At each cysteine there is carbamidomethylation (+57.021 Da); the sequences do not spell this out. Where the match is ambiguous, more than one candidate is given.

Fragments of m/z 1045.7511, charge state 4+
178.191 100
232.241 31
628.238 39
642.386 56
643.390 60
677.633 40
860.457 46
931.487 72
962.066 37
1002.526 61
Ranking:
#1 QFLLDSGYFSDNILCHFCASMISGLVTTAASMPVDIAK - 0.60
#2 another sequence or form - 0.40
Interpreted peaks: y6 (642.386) | y8 (860.457) | y9 (931.487) | y10 (1002.526)

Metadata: Sample origin: Homo sapiens. Experimental condition: material: retinal pigment epithelium, organelle-enriched fraction; clinical group: early AMD (Minnesota Grading System stage 2). The sample was digested using trypsin. Instrument: Orbitrap Fusion Lumos.